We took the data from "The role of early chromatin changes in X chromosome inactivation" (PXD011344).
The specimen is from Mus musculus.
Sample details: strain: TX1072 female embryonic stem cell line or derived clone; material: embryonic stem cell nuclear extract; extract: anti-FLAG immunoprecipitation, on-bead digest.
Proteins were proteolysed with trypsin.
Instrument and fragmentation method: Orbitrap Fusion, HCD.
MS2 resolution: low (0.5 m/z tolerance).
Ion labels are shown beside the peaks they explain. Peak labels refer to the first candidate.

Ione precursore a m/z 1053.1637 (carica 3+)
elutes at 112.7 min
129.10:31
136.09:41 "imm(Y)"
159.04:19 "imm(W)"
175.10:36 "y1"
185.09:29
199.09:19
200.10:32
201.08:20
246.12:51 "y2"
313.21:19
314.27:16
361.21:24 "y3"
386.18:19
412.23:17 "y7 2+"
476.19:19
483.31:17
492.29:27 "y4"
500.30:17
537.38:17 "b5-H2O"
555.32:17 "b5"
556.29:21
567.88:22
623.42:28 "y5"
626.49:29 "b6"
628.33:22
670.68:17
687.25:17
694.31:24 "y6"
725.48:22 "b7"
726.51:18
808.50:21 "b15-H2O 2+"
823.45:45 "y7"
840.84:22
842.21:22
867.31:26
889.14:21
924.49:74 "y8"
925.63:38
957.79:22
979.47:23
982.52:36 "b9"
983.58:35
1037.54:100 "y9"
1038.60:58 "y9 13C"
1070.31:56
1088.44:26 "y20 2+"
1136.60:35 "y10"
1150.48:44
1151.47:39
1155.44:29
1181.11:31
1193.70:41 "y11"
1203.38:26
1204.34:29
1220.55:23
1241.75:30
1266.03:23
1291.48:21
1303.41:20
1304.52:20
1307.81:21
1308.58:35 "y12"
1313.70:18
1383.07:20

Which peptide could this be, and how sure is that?
EIAQLAVAWQAMAYSSEDGVLTEAMMDAR
Chance of being right: 0.99
Alternative assignments: none found